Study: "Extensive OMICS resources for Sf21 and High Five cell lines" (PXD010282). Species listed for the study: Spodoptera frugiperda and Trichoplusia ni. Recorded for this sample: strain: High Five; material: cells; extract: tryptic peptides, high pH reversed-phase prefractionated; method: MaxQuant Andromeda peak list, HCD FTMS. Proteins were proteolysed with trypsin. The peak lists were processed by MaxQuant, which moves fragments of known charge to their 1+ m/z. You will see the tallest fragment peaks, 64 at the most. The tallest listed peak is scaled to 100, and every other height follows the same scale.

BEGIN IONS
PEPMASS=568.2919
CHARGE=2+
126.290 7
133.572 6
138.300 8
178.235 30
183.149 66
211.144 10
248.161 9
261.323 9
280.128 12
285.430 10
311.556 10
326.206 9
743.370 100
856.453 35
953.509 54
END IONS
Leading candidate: (-17.03)-QAPISNFFTK
How sure: 90%
Modifications: cyclisation to pyroglutamate on the N-terminus
Elemental formula: C54H78N12O15
Calculated mass: 1134.5710 Da
Precursor mass error: -1.5 ppm
Intensity explained: 76%
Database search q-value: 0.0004
Source protein: Fanconi-associated nuclease (LOC113503894, A0A7E5WNC1)
Species: Trichoplusia ni
Order not shown by the fragments: Q1-A2, S5-F8, T9-K10
Ions assigned: int PI-CO at 183.149, int PI at 211.144, y2 at 248.161, b3 at 280.128, y6 at 743.370, y7 at 856.453, y8 at 953.509